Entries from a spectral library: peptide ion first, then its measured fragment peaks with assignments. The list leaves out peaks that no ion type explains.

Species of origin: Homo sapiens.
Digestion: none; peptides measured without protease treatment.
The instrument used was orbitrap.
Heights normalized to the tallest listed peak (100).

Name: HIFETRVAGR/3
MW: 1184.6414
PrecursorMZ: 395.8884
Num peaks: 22
84.045 1 immonium E-18
86.097 10 immonium L/I
110.072 48 immonium H
112.088 3 immonium R-17
120.081 10 immonium F
175.120 8 y1
223.156 25 a2
232.141 2 y2
249.124 3 int(FE-28)
251.150 11 b2
277.119 3 int(FE)
303.178 3 y3
380.208 3 b3-18
402.247 5 y4
459.747 3 y8-17(2+)
527.262 2 b4
642.371 5 y6-17
659.395 48 y6
771.413 3 y7-17
918.480 2 y8-17
935.507 100 y8
1048.591 81 y9
Estimated confidence: high, 99%

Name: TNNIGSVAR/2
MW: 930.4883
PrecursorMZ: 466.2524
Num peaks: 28
72.082 3 immonium V
74.061 21 a1
86.097 5 immonium L/I
87.056 5 immonium N
175.119 7 y1
188.103 3 a2
198.088 3 b2-18
199.072 7 b2-17
216.098 42 b2
229.092 3 int(NN)
246.155 4 y2
302.147 2 a3
312.130 3 b3-18
313.113 7 b3-17
330.141 21 b3
345.224 3 y3
415.230 3 y4-17
432.256 9 y4
443.224 1 b4
457.252 4 precursor-18(2+)
471.269 3 y5-18
472.254 2 y5-17
489.279 100 y5
602.362 28 y6
699.378 7 y7-17
716.403 49 y7
813.425 2 y8-17
830.451 1 y8
Estimated confidence: high, 99%

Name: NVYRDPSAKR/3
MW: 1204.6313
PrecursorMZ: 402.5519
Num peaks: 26
84.081 3 immonium K-17
87.056 6 a1
88.040 5 immonium D
112.087 2 immonium R-17
136.076 5 immonium Y
157.097 3 int(PS-28)
175.120 19 y1
185.092 3 int(PS)
186.124 26 a2
214.119 4 b2
303.214 3 y2
374.252 10 y3
435.200 8 int(YRD)
443.273 2 y4-18
444.259 1 y4-17
461.284 33 y4
533.286 2 b4
534.270 4 int(VYRD)
540.324 5 y5-18
558.339 99 y5
631.279 8 b5-17
648.311 38 b5
673.364 2 y6
829.466 7 y7
992.528 100 y8
1091.597 20 y9
Estimated confidence: high, 99%

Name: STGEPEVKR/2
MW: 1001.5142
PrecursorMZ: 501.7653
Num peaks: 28
70.066 5 immonium P
72.082 2 immonium V
84.081 1 immonium K-17
102.056 3 immonium E
112.088 1 immonium R-17
159.077 4 int(TG)
161.092 16 a2
171.077 6 b2-18
175.120 12 y1
187.072 9 int(GE)
189.087 20 b2
227.103 2 int(EP)
228.098 11 b3-18
246.109 5 b3
288.120 1 int(TGE)
303.215 2 y2
347.157 4 a4
357.140 3 b4-18
370.208 2 y6-18(2+)
375.153 5 b4
398.718 1 y7-18(2+)
402.284 5 y3
492.762 4 precursor-18(2+)
531.328 2 y4
628.379 100 y5
757.421 3 y6
814.442 41 y7
915.497 10 y8
Estimated confidence: high, 99%